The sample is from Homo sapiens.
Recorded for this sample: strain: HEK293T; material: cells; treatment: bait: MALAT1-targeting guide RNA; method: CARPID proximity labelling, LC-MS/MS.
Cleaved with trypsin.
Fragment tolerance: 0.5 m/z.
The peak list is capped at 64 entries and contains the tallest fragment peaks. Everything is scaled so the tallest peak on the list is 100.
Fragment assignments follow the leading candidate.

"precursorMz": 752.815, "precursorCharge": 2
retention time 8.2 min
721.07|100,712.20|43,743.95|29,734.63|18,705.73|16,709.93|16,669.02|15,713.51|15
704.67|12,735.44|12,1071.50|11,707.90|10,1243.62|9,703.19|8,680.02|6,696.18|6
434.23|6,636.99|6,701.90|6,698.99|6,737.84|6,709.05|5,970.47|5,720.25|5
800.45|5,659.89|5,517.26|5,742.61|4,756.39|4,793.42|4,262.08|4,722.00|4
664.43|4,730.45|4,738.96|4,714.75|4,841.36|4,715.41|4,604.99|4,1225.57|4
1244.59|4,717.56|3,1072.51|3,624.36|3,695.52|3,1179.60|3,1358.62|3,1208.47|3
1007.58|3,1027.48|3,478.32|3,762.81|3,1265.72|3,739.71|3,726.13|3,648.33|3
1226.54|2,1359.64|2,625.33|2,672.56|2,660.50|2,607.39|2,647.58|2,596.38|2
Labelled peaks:
262.08: y2
478.32: y4
712.20: y6
841.36: y7
970.47: y8
1071.50: y9
1208.47: y10
604.99: y10²⁺
669.02: y12²⁺
704.67: y13²⁺
434.23: b5
664.43: b7
793.42: b8
1027.48: b10
1243.62: b12
1358.62: b13
607.39: y5-H2O
517.26: b6-H2O
1225.57: b12-H2O
743.95: parent-H2O²⁺
1072.51: y9 isotope
1226.54: b12-H2O isotope
1244.59: b12 isotope
1359.64: b13 isotope
Ranking:
1. PAAGHTEESM[+15.9949]TDDK 99%
Modifications: oxidation on M10 | Chemical formula: C59H93N17O27S | Theoretical neutral mass: 1503.6148 Da | Share of listed intensity explained: 37% | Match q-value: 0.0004 | Protein match: Proliferation marker protein Ki-67 (MKI67, P46013) | Location: 2806-2819 | Organism: Homo sapiens | Termini: one end was not made by the enzyme